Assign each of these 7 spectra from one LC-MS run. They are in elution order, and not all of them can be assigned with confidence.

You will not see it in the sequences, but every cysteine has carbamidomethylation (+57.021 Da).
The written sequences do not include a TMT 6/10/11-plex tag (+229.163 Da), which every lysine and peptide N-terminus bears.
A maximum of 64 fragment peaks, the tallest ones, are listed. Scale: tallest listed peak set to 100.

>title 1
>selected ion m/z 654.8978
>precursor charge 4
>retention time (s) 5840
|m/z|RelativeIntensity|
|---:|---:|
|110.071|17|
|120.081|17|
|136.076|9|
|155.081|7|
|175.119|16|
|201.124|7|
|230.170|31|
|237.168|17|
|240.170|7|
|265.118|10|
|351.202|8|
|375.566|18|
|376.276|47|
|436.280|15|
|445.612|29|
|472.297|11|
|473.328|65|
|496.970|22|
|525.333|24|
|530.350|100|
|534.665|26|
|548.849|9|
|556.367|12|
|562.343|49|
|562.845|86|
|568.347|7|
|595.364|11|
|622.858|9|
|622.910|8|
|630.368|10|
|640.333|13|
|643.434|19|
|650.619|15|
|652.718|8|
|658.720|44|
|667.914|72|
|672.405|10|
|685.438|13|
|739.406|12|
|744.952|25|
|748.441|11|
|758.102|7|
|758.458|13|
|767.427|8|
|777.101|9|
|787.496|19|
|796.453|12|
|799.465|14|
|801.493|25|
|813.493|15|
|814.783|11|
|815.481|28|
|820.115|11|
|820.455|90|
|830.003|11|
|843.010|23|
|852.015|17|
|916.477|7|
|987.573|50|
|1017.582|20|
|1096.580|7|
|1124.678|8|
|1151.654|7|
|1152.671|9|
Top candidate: ELGTHKPLPGITVGDIGPK
Conf.: near certain, 99%
PTMs: only the fixed ones
Elemental formula: C111[13C]12H205N26[15N]3O32
Mass error: +0.1 ppm
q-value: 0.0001
From protein: Acyl-coenzyme A oxidase (ACOX1, A0ABI8AGI4)
Taxon: Felis catus
Measured neutral mass: 2615.562 Da
Residues the ladder does not order: E1-L2, G3-T4, P7-L8, P9-G10
Ion assignments:
530.35 → y3
562.85 → b6^2+
667.91 → b8^2+
473.33 → y2
987.57 → b15^2+
376.28 → y1
658.72 → b15^3+
230.17 → tag ion
445.61 → b8^3+
815.48 → y6
534.67 → b11^3+
744.95 → b10^2+
801.49 → b11^2+
843.01 → b12-H2O^2+
496.97 → b10^3+
643.43 → y4
375.57 → b6^3+
237.17 → y2^2+
852.02 → b12^2+
110.07 → immonium H
758.46 → y5
472.30 → b2
630.37 → b4
767.43 → b5
1124.68 → b6
568.35 → b12^3+
155.08 → internal PG
201.12 → internal TV

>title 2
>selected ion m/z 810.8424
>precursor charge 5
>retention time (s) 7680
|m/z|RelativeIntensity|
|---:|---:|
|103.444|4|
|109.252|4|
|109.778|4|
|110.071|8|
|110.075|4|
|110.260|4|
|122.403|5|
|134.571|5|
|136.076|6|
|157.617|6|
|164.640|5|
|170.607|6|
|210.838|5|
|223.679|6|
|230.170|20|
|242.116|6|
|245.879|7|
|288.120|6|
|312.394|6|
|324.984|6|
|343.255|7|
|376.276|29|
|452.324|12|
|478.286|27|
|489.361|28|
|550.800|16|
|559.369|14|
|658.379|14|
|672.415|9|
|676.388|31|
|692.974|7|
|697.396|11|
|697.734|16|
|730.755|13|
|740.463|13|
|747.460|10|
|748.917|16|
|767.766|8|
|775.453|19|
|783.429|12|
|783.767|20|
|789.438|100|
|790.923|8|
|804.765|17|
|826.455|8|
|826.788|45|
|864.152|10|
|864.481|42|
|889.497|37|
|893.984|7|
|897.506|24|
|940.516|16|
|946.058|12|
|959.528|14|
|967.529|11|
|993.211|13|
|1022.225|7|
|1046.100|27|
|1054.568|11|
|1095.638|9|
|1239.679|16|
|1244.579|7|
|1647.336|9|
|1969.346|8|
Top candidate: TFPTVNPSTGEVICQVAEGDKEDVDKAVK
Conf.: near certain, 99%
PTMs: only the fixed ones
Elemental formula: C166[13C]16H297N39[15N]4O57S
Mass error: -1.1 ppm
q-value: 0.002
From protein: Aldehyde dehydrogenase domain-containing protein (ALDH2, A0ABI8ADG5)
Taxon: Felis catus
Measured neutral mass: 4049.176 Da
Residues the ladder does not order: T1-F2, P3-T4, C14-Q15, A17-E18, G19-D23, V24-D25, K26-V28
Ion assignments:
826.79 → y16^3+
864.48 → y17^3+
889.50 → b6
676.39 → b4
376.28 → y1
1046.10 → y13^2+
478.29 → b2
897.51 → y18^3+
230.17 → tag ion
775.45 → b5
697.73 → y13^3+
1239.68 → y16^2+
940.52 → y19^3+
658.38 → b4-H2O
959.53 → y20^3+
559.37 → y6^2+
993.21 → y21^3+
730.76 → y14^3+
452.32 → y4^2+
946.06 → y11^2+
1054.57 → y23^3+
747.46 → a5
1095.64 → y14^2+
1022.23 → y22^3+
288.12 → internal TGE

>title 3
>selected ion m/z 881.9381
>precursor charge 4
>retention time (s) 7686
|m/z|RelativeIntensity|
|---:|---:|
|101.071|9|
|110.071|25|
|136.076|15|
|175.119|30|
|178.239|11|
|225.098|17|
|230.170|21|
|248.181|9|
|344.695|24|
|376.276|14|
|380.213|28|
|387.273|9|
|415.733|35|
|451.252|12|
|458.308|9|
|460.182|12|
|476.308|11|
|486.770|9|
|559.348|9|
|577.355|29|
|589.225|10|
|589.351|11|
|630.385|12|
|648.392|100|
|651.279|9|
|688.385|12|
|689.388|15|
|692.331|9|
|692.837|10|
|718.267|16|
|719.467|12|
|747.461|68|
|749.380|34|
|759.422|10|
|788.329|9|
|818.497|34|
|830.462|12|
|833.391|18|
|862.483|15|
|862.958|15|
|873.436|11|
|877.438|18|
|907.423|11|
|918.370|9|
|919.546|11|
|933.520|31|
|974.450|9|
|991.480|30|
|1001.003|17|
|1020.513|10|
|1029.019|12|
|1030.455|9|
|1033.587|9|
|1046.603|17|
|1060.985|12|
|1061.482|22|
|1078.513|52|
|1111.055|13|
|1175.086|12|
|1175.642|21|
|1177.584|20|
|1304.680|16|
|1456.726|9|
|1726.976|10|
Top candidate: FVTAVATGGPDNQVHFEGYQVSNQCMALVR
Conf.: near certain, 99%
PTMs: only the fixed ones
Elemental formula: C151[13C]4H239N42[15N]O47S2
Mass error: +1.5 ppm
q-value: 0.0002
From protein: NPL4 homolog, ubiquitin recognition factor (NPLOC4, A0ABI7ZIV0)
Taxon: Felis catus
Measured neutral mass: 3523.723 Da
Residues the ladder does not order: F1-V2, P10-G18, Y19-Q20, L28-V29
Ion assignments:
648.39 → b4
747.46 → b5
1078.51 → y9
818.50 → b6
749.38 → y6
175.12 → y1
991.48 → y8
577.36 → b3
110.07 → immonium H
1061.48 → y9-NH3
230.17 → tag ion
1177.58 → y10
877.44 → y7
136.08 → immonium Y
719.47 → a5
1029.02 → b18^2+
630.39 → b4-H2O
589.35 → y5
919.55 → b7
476.31 → b2
1020.51 → b18-NH3^2+
974.45 → y8-NH3
387.27 → y3
1033.59 → b9
559.35 → b3-H2O
458.31 → y4
101.07 → immonium Q

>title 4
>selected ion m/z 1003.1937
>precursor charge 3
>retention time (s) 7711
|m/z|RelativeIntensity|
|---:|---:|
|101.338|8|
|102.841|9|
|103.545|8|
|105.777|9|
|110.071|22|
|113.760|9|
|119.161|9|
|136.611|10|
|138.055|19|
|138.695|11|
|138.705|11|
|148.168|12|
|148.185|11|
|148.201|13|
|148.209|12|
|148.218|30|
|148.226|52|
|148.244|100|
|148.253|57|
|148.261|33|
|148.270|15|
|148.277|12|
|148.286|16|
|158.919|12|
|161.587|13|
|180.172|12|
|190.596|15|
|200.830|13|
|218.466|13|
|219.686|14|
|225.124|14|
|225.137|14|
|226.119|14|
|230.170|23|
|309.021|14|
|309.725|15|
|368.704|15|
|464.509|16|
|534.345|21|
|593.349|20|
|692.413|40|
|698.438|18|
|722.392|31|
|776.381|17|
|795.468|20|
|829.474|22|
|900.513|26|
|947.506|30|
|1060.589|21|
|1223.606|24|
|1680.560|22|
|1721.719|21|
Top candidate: SLYEPAGLSPESLEYIEAHGTGTK
Conf.: very likely, 90%
PTMs: only the fixed ones
Elemental formula: C129[13C]8H213N29[15N]2O44
Mass error: +0.0 ppm
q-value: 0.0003
From protein: Fatty acid synthase (FASN, A0ABI7YDG3)
Taxon: Felis catus
Measured neutral mass: 3006.559 Da
Residues the ladder does not order: S1-Y3, P5-G7, S9-E17, G20-T21, G22-K24
Ion assignments:
692.41 → y5
722.39 → b4
947.51 → b7
900.51 → y7
230.17 → tag ion
829.47 → y6
110.07 → immonium H
1060.59 → b8
534.35 → y3
593.35 → b3
226.12 → internal PAG

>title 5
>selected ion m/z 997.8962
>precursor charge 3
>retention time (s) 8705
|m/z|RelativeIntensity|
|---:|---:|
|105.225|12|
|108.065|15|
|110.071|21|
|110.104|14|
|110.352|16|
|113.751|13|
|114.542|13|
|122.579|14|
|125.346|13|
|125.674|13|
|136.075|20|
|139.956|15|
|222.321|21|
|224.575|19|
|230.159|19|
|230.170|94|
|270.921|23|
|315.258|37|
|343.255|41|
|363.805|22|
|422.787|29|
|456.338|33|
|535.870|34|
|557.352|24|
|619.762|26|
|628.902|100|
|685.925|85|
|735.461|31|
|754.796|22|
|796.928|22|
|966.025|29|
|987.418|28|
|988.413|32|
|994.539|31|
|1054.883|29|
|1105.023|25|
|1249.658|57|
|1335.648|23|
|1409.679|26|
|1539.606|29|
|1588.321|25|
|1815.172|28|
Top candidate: KGTVLLADNVICPGTPEFLAYVR
Conf.: very likely, 90%
PTMs: only the fixed ones
Elemental formula: C131[13C]8H225N31[15N]2O37S
Mass error: -0.0 ppm
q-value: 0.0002
From protein: Catechol O-methyltransferase (COMT, A0ABI7ZH93)
Taxon: Felis catus
Measured neutral mass: 2990.667 Da
Residues the ladder does not order: K1-V4, A7-D8, P13-T15, P16-R23
Ion assignments:
628.90 → b8^2+
230.17 → tag ion
685.93 → b9^2+
1249.66 → y11
535.87 → b6^2+
994.54 → y8
735.46 → b10^2+
422.79 → b4^2+
1409.68 → y12
136.08 → immonium Y

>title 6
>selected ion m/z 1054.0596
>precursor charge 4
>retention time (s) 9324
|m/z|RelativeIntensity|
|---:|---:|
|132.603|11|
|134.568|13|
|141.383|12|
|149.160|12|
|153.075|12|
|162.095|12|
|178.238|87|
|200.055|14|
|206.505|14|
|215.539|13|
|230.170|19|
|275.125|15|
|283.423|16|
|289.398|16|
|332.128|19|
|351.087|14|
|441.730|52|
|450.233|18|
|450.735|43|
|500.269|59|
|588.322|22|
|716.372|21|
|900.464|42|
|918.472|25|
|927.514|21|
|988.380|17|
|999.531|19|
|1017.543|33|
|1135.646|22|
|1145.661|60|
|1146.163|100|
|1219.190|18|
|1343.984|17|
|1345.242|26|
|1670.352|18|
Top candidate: GTEAAGTTVMEAIPMSM(+15.99)PPTIQFNKPFVIILYDR
Conf.: long shot, 25%
Other candidates: GTEAAGTTVMEAIPM(+15.99)SMPPTIQFNKPFVIILYDR (long shot, 20%); GTEAAGTTVM(+15.99)EAIPMSMPPTIQFNKPFVIILYDR (long shot, 15%)
These differ only in where the modification sits.
Measured neutral mass: 4212.209 Da
Ion assignments for the first candidate:
1146.16 → y17^2+ iso1
1145.66 → y17^2+
900.46 → b8-H2O
1017.54 → b9
918.47 → b8
588.32 → b4
1135.65 → y9
716.37 → b6
999.53 → b9-H2O
230.17 → tag ion
332.13 → internal MEA
1219.19 → y18^2+

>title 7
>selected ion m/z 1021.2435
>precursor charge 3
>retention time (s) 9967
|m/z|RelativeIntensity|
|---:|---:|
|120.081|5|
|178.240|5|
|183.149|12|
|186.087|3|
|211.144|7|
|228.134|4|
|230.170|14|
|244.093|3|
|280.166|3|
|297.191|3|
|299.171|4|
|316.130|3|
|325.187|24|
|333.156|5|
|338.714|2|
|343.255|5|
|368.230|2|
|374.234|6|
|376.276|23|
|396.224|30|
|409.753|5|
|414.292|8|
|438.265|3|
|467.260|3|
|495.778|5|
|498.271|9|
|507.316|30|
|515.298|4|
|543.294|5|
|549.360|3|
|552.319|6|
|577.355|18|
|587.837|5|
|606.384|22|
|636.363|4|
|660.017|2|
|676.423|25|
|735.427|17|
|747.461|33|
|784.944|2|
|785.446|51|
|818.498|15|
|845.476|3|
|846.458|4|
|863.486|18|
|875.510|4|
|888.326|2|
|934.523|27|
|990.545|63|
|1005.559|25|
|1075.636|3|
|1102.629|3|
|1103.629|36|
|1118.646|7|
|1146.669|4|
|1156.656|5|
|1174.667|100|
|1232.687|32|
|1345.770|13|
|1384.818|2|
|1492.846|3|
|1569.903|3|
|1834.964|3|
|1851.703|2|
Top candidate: LAYVAAGDLAPINAFIGGLAAQEVMK
Conf.: near certain, 99%
PTMs: only the fixed ones
Elemental formula: C135[13C]8H231N31[15N]2O38S
Mass error: -0.0 ppm
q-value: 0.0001
Measured neutral mass: 3060.709 Da
Residues the ladder does not order: G7-D8, P11-A14
Ion assignments:
1174.67 → b10
990.55 → b8
1103.63 → b9
747.46 → b5
1232.69 → y10
507.32 → y2
396.22 → internal APIN
934.52 → y6
1005.56 → y7
676.42 → b4
325.19 → internal PIN
376.28 → y1
606.38 → y3
863.49 → y5
577.36 → b3
735.43 → y4
818.50 → b6
230.17 → tag ion
1345.77 → y11
183.15 → internal PI-CO
414.29 → b2
1118.65 → y8
211.14 → internal PI
1156.66 → b10-H2O
543.29 → internal PINAF
120.08 → immonium F
343.26 → b1
333.16 → internal NAF
299.17 → internal INA
228.13 → internal IN
1146.67 → a10
846.46 → y5-NH3
845.48 → y5-H2O
1492.85 → y12
549.36 → a3
1075.64 → a9
244.09 → internal AGD
186.09 → internal NA

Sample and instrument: Species: Felis catus. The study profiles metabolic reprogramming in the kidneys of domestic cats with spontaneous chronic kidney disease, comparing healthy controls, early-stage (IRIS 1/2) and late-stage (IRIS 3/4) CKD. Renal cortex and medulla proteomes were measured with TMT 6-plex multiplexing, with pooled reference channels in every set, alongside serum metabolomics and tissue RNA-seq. Sample details: material: kidney medulla. Digestion was done with trypsin. Note that the instrument was Orbitrap Fusion Lumos.